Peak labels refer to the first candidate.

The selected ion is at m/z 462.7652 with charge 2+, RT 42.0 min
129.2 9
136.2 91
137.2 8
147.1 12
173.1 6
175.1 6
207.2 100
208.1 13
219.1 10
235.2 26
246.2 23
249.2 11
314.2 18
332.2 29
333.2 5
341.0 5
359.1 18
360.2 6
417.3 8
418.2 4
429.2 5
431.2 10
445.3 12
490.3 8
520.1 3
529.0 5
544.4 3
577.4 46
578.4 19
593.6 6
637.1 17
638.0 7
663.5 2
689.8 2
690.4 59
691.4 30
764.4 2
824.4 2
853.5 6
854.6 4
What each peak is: {"136.2": "imm. Y", "147.1": "y1", "207.2": "a2", "235.2": "b2", "246.2": "y2", "417.3": "b4-H2O", "490.3": "y4", "577.4": "y5", "578.4": "y5 isotope", "690.4": "y6", "691.4": "y6 isotope", "853.5": "y7", "854.6": "y7 isotope"}
Candidate: AYISMIVK
Conf.: 0.99
Competing matches: n/a
Mods: none | Molecular formula: C43H73N9O11S | Calculated monoisotopic mass: 923.5150 Da | Intensity explained: 66% | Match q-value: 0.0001 | Protein: Unconventional myosin-X (Myo10, F8VQB6) | Residues: 2039-2046 | Precursor neutral mass: 923.516 Da | Order not fixed by the main ion series: M5-I6

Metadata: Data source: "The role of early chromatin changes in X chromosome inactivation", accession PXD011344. The sample derives from Mus musculus. Sample conditions: strain: TX1072 female embryonic stem cell line or derived clone; material: embryonic stem cell nuclear extract; extract: anti-FLAG immunoprecipitation, on-bead digest. The proteins were cleaved with trypsin. The mass spectrometer used was Orbitrap Fusion, with HCD as the fragmentation method. Fragment tolerance: 0.5 m/z.